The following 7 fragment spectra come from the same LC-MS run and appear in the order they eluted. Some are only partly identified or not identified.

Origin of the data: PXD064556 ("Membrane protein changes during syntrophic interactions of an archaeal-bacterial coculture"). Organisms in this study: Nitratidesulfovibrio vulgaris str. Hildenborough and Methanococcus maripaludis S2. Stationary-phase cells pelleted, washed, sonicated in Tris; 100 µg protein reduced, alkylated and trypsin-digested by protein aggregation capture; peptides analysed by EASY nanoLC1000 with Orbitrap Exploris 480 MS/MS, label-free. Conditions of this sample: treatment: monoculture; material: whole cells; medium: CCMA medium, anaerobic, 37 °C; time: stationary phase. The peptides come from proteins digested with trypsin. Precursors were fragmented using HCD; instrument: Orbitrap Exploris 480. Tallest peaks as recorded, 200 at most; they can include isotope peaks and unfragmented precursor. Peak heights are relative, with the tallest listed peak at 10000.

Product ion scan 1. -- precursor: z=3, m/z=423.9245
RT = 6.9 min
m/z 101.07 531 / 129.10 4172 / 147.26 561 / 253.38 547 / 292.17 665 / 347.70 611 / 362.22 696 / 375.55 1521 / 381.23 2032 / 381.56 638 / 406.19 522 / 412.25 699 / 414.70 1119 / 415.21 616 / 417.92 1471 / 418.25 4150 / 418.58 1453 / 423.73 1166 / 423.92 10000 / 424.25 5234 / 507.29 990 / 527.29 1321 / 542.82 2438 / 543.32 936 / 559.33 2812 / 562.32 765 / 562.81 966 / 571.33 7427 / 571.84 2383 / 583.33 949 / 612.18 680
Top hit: no peptide assigned

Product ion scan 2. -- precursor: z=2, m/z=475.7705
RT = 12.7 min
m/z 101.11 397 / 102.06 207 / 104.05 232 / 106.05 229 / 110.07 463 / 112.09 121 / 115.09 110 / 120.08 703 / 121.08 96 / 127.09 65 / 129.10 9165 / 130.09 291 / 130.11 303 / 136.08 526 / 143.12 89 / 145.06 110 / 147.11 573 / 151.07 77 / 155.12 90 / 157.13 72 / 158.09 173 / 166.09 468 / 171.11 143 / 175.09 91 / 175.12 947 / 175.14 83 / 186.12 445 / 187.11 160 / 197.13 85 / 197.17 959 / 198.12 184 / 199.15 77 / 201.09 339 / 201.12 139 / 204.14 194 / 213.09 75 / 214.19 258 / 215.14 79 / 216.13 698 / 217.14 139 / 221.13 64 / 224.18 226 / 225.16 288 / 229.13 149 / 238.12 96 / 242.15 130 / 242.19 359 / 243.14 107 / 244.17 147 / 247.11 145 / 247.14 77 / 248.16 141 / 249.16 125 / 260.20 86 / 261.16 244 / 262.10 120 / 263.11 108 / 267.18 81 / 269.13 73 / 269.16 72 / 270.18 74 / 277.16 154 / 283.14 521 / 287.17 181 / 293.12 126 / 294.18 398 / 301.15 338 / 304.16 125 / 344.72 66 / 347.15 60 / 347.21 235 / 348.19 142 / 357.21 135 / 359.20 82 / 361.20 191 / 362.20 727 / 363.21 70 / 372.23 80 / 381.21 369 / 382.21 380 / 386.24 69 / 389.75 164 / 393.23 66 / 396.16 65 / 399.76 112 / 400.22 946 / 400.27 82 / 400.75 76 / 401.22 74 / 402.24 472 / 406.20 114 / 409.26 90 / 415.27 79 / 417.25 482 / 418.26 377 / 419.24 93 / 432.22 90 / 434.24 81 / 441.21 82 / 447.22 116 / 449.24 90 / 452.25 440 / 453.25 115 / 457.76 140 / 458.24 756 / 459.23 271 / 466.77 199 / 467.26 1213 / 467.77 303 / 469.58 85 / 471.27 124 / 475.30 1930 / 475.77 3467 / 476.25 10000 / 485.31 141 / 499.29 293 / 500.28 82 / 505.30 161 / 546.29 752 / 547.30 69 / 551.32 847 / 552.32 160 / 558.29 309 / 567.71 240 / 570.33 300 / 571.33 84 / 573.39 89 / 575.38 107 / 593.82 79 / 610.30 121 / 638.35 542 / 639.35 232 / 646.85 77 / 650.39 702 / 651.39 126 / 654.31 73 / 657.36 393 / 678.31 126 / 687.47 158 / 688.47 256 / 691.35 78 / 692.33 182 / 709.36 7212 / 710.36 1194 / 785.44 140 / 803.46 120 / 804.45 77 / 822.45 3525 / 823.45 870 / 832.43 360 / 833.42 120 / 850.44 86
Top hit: KIYEIER
Conf.: 0.95
Theoretical neutral mass: 949.5233 Da | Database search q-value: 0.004
Peaks accounted for:
  175.12 y1
  304.16 y2
  417.25 y3
  546.29 y4
  709.36 y5
  822.45 y6
  242.19 b2
  158.09 y1-17
  400.22 y3-17
  691.35 y5-18
  692.33 y5-17
  224.18 b2-18
  225.16 b2-17
  101.11 a1
  214.19 a2
  466.77 p-18^2
  467.26 p-17^2
  475.77 p^2
  406.20 internal IYE
  102.06 immonium E
  112.09 immonium R-17
  136.08 immonium Y
  401.22 y3-17 M+1
  467.77 p-17^2 M+1
  710.36 y5 M+1
  823.45 y6 M+1

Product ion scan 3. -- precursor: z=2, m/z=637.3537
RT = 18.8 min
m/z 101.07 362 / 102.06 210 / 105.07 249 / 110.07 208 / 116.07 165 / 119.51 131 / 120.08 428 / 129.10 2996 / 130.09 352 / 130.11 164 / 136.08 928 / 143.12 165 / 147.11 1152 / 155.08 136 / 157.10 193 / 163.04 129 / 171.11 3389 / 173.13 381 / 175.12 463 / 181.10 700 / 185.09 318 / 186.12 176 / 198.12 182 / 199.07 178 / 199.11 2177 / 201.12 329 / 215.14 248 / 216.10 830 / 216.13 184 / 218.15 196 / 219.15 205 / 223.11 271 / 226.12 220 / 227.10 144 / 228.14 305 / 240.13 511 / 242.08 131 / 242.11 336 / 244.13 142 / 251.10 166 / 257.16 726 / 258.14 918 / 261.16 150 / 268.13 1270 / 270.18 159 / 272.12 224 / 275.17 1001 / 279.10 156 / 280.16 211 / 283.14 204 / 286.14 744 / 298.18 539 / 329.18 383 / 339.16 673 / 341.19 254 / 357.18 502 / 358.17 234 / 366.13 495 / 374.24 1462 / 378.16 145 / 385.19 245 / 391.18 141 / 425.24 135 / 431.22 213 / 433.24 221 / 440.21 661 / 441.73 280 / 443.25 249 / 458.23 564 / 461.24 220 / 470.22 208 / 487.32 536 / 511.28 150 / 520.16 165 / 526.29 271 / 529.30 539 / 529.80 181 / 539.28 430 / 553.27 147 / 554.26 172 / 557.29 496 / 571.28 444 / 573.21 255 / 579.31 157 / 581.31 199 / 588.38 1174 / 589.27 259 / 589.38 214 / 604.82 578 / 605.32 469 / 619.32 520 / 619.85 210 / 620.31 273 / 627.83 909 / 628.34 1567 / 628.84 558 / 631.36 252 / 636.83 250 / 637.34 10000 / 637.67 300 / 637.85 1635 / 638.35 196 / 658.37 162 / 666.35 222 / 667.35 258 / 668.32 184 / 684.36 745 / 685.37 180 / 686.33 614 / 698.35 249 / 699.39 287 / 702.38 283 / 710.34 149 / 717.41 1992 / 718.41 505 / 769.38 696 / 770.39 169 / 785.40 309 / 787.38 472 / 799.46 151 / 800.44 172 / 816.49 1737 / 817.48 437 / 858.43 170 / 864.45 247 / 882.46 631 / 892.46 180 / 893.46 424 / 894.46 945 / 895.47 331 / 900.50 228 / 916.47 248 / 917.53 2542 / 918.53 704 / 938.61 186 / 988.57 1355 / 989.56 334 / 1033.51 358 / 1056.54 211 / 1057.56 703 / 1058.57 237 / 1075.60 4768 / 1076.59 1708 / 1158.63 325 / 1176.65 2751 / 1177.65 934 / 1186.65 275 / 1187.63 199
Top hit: unknown

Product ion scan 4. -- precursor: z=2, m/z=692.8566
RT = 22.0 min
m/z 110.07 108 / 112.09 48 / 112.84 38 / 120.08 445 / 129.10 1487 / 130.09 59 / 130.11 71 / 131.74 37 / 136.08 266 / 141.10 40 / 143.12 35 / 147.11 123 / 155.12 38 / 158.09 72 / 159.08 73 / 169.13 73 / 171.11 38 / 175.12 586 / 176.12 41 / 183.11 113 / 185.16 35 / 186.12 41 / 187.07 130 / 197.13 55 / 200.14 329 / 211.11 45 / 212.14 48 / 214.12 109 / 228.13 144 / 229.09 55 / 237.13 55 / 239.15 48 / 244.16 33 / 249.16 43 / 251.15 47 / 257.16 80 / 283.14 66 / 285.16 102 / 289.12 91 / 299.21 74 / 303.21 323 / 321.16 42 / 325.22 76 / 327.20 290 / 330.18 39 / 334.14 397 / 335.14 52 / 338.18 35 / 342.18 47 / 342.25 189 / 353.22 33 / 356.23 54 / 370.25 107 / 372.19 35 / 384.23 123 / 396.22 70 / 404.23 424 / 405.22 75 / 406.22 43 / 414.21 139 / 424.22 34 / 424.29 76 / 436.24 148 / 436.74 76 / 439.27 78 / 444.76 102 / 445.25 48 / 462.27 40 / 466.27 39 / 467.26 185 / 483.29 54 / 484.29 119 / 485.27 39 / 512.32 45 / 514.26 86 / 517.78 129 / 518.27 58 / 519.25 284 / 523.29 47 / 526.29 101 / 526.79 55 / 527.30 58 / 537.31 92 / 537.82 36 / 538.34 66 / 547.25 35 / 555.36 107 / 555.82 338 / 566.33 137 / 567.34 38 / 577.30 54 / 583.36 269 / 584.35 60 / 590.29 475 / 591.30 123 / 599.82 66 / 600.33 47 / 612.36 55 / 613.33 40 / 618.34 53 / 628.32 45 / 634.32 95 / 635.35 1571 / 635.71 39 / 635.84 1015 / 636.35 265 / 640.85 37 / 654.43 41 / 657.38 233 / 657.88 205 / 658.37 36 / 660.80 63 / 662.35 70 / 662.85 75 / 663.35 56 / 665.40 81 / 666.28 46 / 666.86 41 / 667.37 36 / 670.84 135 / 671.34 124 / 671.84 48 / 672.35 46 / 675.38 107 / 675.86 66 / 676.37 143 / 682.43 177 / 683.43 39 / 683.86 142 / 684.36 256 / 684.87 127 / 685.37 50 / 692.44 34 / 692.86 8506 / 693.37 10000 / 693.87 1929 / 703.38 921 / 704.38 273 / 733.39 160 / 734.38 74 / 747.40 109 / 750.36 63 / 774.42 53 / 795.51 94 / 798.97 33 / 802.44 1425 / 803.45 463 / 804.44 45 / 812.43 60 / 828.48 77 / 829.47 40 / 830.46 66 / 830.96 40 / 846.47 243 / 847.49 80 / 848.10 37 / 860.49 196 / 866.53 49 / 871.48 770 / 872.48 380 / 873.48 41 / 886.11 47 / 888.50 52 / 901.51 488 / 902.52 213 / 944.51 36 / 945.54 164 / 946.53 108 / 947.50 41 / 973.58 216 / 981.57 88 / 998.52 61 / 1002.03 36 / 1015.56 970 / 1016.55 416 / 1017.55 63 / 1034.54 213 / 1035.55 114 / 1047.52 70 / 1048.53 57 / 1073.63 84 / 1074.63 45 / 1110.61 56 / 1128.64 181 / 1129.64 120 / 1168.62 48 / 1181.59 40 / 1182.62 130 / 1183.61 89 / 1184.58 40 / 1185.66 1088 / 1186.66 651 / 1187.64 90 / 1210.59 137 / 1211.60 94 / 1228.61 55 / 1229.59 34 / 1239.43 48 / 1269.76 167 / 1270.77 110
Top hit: no confident match
Some peaks fit a peptide that may have been co-isolated: AKGLNVVLADTAGR (2+, m/z 692.90): y1 175.12, b2 200.14, b3 257.16, y4 404.23, b5 484.29, y5 519.25, b6 583.36, y6 590.29, b7 682.43, y7 703.38, b8 795.51, y8 802.44, y9 901.51, b10 981.57, y10 1015.56, y11 1128.64, y12 1185.66

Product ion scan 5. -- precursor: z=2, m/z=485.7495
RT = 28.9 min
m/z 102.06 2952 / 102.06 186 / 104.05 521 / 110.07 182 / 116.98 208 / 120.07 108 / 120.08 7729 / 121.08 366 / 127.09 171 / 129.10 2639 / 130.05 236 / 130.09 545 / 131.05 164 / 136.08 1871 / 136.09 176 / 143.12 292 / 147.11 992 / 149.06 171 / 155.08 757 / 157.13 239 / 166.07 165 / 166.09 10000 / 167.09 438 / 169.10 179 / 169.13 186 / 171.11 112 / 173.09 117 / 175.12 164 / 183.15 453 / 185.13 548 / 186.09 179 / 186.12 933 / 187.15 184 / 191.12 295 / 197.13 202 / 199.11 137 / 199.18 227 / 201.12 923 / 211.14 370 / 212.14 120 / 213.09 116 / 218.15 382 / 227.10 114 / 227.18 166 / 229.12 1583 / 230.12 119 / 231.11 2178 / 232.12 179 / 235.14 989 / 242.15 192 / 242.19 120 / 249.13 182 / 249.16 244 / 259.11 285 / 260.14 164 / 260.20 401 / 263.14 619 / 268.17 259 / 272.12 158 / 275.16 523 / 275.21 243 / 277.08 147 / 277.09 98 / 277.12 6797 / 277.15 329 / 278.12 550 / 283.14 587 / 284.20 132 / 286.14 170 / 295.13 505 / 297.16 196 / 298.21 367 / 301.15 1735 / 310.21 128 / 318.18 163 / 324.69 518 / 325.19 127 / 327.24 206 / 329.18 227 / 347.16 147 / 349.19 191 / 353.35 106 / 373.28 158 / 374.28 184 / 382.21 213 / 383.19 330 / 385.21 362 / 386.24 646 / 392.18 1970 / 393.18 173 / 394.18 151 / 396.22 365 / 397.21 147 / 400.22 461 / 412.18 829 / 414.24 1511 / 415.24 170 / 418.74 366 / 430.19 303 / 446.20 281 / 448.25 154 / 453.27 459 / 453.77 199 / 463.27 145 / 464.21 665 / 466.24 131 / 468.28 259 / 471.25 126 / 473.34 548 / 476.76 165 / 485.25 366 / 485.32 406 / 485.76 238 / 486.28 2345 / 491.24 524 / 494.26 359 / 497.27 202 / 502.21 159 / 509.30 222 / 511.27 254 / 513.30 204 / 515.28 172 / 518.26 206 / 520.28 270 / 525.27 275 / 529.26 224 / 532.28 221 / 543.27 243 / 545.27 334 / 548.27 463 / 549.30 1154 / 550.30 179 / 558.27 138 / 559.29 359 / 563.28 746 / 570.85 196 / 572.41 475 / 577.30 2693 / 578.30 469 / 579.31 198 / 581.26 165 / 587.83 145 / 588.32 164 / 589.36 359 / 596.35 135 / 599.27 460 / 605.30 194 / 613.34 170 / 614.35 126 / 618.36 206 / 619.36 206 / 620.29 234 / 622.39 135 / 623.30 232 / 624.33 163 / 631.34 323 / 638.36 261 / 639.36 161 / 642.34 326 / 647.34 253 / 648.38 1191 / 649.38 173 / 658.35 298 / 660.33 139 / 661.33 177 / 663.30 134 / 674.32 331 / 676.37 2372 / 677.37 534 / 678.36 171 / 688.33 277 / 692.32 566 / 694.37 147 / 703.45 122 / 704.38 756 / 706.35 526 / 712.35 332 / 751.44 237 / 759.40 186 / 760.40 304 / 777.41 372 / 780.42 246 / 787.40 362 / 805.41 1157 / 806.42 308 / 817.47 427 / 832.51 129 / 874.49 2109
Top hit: GKDIYVEF
Conf.: 0.90
Theoretical neutral mass: 969.4807 Da | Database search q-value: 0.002
Peaks accounted for:
  166.09 y1
  295.13 y2
  186.12 b2
  301.15 b3
  414.24 b4
  577.30 b5
  676.37 b6
  805.41 b7
  277.12 y2-18
  169.10 b2-17
  283.14 b3-18
  396.22 b4-18
  199.11 b4-17^2
  559.29 b5-18
  658.35 b6-18
  787.40 b7-18
  386.24 a4
  549.30 a5
  648.38 a6
  201.12 internal DI-28
  229.12 internal DI
  235.14 internal YV-28
  263.14 internal YV
  392.18 internal DIY
  102.06 immonium E
  120.08 immonium F
  136.08 immonium Y
  121.08 immonium F M+1
  167.09 y1 M+1
  230.12 internal DI M+1
  278.12 y2-18 M+1
  415.24 b4 M+1
  550.30 a5 M+1
  578.30 b5 M+1
  579.31 b5 M+2
  649.38 a6 M+1
  677.37 b6 M+1
  806.42 b7 M+1

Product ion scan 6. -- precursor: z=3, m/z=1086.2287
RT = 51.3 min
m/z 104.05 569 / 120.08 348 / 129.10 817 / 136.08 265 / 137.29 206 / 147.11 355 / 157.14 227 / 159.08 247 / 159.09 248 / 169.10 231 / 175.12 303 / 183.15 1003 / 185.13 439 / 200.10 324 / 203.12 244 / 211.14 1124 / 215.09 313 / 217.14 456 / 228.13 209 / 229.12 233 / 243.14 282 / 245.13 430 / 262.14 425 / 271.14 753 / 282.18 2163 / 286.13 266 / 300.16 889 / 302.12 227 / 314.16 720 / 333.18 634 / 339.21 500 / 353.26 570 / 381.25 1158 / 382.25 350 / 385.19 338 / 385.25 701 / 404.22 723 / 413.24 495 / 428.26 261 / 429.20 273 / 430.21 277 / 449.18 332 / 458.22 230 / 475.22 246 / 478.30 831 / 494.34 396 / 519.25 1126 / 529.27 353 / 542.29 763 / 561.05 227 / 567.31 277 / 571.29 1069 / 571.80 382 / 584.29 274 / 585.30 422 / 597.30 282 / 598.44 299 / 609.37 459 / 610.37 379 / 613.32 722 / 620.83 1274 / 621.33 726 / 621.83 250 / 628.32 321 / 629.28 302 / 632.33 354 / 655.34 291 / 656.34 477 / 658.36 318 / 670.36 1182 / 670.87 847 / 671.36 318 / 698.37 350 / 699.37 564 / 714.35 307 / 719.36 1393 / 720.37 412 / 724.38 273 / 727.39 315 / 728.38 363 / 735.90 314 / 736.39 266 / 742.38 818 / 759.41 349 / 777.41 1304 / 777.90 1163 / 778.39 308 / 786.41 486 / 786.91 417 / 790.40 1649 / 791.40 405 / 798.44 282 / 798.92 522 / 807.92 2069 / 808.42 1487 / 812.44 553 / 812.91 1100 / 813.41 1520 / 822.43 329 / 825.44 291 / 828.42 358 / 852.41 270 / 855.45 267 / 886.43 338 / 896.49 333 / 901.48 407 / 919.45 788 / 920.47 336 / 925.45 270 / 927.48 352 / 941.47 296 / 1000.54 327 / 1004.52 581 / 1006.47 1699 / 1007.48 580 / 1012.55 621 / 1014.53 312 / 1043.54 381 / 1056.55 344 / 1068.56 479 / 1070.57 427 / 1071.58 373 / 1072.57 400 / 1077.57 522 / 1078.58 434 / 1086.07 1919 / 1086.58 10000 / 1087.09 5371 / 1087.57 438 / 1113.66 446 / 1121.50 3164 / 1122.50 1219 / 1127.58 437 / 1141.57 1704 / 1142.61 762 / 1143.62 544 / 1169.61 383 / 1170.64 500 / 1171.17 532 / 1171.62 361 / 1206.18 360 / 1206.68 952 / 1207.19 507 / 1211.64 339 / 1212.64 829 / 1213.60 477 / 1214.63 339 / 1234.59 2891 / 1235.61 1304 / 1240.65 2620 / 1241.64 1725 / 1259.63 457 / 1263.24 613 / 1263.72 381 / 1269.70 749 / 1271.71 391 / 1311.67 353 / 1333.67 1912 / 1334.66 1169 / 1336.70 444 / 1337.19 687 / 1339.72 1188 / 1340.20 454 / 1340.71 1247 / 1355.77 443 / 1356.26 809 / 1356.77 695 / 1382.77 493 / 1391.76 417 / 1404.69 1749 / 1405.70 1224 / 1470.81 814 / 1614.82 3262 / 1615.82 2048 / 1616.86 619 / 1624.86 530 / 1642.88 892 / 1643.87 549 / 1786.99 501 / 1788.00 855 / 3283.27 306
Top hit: LADIEAEAKEAVVMTAPIAVLDSEASLDAADK
Conf.: 0.99
Theoretical neutral mass: 3255.6432 Da | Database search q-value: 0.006
Peaks accounted for:
  147.11 y1
  262.14 y2
  333.18 y3
  404.22 y4
  519.25 y5
  632.33 y6
  719.36 y7
  790.40 y8
  919.45 y9
  1006.47 y10
  1121.50 y11
  1234.59 y12
  1333.67 y13
  1404.69 y14
  759.41 y15^2
  1614.82 y16
  807.92 y16^2
  185.13 b2
  300.16 b3
  413.24 b4
  542.29 b5
  613.32 b6
  742.38 b7
  813.41 b8
  1141.57 b11
  571.29 b11^2
  1240.65 b12
  620.83 b12^2
  1339.72 b13
  670.36 b13^2
  735.90 b14^2
  786.41 b15^2
  1169.61 b23^2
  129.10 y1-18
  798.92 y16-18^2
  777.41 b15-18^2
  1624.86 b16-18
  812.91 b16-18^2
  157.14 a2
  385.25 a4
  159.08 internal AS
  169.10 internal AP
  183.15 internal PI-28
  211.14 internal PI
  229.12 internal DI
  282.18 internal API
  381.25 internal PIAV
  428.26 internal KEAV
  429.20 internal ADIE
  494.34 internal PIAVL
  609.37 internal PIAVLD
  104.05 immonium M
  382.25 internal PIAV M+1
  571.80 b11^2 M+1
  610.37 internal PIAVLD M+1
  621.33 b12^2 M+1
  621.83 b12^2 M+2
  670.87 b13^2 M+1
  720.37 y7 M+1
  777.90 b15-18^2 M+1
  786.91 b15^2 M+1
  791.40 y8 M+1
  808.42 y16^2 M+1
  1007.48 y10 M+1
  1241.64 b12 M+1
  1405.70 y14 M+1
  1615.82 y16 M+1

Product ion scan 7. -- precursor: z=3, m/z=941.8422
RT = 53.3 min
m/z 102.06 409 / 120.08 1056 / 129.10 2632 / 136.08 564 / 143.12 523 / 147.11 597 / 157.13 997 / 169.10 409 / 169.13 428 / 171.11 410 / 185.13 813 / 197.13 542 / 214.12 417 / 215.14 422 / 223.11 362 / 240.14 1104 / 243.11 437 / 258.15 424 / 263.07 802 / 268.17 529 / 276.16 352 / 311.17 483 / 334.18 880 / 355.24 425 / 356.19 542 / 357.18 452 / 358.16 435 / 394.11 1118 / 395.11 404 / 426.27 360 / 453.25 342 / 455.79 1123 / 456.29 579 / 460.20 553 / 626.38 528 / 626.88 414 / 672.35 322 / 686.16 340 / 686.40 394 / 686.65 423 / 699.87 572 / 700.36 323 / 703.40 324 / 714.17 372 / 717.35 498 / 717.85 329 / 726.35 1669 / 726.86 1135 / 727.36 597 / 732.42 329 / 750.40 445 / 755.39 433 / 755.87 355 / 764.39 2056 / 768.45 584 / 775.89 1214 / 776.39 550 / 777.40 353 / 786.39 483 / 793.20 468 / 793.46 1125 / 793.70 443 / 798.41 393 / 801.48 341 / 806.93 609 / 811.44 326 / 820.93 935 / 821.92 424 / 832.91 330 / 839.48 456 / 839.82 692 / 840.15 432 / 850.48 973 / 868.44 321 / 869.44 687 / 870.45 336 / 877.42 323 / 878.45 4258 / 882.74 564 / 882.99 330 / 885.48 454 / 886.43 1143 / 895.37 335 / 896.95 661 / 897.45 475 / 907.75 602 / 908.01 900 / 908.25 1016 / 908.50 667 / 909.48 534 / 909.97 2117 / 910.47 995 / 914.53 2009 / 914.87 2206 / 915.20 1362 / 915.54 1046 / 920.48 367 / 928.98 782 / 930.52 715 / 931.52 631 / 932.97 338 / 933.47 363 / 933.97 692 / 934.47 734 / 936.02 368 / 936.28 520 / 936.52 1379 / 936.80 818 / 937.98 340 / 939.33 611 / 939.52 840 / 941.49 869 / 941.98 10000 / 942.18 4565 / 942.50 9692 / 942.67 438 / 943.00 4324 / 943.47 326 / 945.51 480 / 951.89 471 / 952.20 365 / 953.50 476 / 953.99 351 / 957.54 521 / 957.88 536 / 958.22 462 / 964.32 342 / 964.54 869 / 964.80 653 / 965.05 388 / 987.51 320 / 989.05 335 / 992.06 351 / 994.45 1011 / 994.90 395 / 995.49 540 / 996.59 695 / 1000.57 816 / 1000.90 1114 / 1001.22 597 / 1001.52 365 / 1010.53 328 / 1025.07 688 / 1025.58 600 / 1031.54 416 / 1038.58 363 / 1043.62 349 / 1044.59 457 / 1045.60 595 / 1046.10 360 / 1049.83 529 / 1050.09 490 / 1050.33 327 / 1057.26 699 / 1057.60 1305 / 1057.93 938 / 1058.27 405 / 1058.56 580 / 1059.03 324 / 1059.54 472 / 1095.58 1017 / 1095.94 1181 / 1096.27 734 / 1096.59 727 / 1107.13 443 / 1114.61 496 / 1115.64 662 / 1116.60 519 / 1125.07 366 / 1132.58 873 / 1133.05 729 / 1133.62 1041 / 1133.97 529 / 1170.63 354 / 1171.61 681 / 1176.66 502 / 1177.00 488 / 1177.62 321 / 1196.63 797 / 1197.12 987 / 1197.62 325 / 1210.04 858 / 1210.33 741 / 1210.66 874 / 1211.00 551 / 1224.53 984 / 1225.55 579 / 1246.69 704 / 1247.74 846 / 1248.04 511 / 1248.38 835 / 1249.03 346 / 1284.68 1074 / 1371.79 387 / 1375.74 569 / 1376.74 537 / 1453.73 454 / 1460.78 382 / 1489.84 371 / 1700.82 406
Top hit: none found